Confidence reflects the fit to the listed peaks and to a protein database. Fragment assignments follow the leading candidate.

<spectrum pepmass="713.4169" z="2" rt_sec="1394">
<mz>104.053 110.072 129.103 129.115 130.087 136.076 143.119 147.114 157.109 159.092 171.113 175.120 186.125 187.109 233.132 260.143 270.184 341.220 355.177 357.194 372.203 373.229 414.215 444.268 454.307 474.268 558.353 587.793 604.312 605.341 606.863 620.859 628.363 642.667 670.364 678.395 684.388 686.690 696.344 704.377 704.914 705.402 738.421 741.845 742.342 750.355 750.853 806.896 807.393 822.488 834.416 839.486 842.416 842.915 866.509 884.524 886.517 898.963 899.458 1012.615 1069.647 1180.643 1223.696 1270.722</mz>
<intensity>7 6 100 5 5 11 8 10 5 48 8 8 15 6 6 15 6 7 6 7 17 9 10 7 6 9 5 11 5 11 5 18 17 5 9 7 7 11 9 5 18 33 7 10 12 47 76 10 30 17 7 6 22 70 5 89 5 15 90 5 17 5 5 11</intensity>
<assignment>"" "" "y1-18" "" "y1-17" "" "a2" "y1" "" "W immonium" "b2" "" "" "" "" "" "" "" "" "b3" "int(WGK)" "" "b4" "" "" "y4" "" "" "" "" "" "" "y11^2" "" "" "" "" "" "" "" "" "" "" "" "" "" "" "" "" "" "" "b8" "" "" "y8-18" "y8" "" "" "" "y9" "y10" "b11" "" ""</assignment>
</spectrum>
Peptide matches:
* GLWGKPTVINNVK (99%)
Molecular formula: C66H108N18O17
Monoisotopic mass: 1424.8140 Da
Share of listed intensity explained: 34%
Source protein: NADH-quinone oxidoreductase subunit F (SAMN02745219_01617, A0A1M6G3T9)
Location: 335-347
Neutral mass: 1424.819 Da
Order not shown by the fragments: G1-L2, P6-V8

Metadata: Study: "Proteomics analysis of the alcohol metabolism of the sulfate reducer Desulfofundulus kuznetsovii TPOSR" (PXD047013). The sample material stems from Desulfofundulus sp. TPOSR. Conditions of this sample: strain: TPOSR (DSM 110707); genome: GCF_011393055.1; material: cells; treatment: lactate (20 mM) as electron donor; time: mid-exponential phase. The protease used was trypsin. Acquisition: HCD on Orbitrap Exploris 480.